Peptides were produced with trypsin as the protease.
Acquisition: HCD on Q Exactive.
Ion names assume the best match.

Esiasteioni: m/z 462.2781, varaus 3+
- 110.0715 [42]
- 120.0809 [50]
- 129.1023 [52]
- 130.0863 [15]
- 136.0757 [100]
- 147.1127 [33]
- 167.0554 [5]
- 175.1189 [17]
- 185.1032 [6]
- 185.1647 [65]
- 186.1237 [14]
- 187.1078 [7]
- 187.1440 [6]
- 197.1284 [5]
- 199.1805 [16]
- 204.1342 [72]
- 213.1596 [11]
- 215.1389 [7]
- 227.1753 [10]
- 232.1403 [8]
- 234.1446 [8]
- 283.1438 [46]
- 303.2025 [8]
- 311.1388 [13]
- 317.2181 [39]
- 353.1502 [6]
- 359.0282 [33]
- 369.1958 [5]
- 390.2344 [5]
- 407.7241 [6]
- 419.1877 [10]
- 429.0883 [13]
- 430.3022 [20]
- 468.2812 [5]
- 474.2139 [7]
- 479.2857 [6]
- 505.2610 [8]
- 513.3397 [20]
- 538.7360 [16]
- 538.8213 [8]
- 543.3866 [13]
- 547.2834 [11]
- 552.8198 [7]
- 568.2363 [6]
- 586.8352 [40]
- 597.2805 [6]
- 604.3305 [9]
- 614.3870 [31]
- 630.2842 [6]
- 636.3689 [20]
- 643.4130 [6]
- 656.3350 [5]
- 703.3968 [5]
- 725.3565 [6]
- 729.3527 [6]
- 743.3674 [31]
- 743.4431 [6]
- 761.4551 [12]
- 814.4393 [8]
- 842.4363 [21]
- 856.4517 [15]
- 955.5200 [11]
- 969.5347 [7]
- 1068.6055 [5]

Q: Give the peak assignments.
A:
- y1, 147.11
- y2, 204.13
- y3, 317.22
- y4, 430.30
- y5, 543.39
- y11 2+, 586.84
- y12 2+, 636.37
- b2, 213.16
- b6, 656.34
- b7, 743.37
- b8, 842.44
- b9, 955.52
- b10, 1068.61
- y1-H2O, 129.10
- y1-NH3, 130.09
- y2-H2O, 186.12
- y2-NH3, 187.11
- b7-H2O, 725.36
- a2, 185.16
- a8, 814.44

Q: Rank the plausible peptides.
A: LVGRDDSVILLGK
Est. probability: 99%
Also possible: nothing close

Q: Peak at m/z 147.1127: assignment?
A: m/z 147.1127 represents y1, namely the last residue (K), charge 1+.

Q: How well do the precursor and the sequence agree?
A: Error +2.8 ppm vs. calculated m/z 462.2768.

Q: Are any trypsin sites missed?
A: It contains 1, located after R4.